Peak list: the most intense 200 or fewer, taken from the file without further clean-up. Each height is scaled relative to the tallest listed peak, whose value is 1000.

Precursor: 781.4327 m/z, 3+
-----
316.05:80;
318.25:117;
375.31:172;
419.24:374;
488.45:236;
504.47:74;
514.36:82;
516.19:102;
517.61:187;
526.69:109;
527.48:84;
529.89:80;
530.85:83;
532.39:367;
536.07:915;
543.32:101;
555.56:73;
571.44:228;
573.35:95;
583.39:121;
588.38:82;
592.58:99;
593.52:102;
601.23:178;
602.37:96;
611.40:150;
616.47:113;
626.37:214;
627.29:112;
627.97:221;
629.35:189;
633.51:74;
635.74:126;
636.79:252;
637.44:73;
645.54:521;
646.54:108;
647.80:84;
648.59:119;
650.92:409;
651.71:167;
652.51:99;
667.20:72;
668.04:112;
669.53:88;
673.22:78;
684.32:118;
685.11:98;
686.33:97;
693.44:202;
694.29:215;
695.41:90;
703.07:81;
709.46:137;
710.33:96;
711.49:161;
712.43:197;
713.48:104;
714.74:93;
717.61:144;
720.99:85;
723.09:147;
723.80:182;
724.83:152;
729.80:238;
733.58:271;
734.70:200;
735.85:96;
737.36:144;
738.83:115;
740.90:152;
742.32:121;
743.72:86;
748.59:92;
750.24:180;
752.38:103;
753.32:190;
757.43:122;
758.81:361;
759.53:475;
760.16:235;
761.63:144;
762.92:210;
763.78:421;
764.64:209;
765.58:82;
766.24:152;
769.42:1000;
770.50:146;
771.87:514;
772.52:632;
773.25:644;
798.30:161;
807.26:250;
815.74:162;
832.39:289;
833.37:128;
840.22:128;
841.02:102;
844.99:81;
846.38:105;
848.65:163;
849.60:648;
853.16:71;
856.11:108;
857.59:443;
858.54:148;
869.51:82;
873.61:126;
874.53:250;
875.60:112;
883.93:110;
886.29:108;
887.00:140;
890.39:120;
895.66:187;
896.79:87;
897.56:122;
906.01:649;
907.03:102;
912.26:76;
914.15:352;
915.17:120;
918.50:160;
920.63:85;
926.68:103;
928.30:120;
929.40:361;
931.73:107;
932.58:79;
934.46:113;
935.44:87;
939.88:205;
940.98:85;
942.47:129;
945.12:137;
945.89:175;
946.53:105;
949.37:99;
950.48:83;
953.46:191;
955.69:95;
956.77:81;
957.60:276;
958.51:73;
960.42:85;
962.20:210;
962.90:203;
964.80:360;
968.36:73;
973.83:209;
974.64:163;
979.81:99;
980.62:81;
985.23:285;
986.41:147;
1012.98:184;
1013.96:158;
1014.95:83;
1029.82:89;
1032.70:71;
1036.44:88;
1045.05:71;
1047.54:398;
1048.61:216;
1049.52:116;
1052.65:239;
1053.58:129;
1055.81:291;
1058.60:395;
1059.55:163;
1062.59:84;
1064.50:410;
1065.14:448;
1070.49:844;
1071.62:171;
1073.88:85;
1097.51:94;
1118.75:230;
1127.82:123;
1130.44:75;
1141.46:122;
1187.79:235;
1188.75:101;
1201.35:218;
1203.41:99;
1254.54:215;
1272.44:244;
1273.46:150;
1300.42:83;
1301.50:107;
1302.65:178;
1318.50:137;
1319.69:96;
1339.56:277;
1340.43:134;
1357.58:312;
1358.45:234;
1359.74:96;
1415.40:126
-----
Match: TITVTLTNIDEAPTNLIITGGGK
Estimated confidence: near certain
Modifications: none
Formula: C102H176N26O36
Calculated mass: 2341.2741 Da
Precursor mass error: +0.9 ppm
Cleavages seen: 14 of 22
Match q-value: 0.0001
Ion assignments:
318.25 → y4
419.24 → y5
532.39 → y6
645.54 → y7
758.81 → y8
536.07 → y11++
571.44 → y12++
693.44 → y14++
750.24 → y15++
807.26 → y16++
857.59 → y17++
914.15 → y18++
964.80 → y19++
1064.50 → y21++
629.35 → b6
957.60 → b9
849.60 → b16++
906.01 → b17++
1032.70 → b20-H2O++
1070.49 → b21++ or y11
646.54 → y7 13C
958.51 → b9 13C

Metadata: The study covers Bathymodiolus thermophilus and Bathymodiolus azoricus. Digestion was done with trypsin. Fragment masses are of low resolution, good to about 0.5 m/z.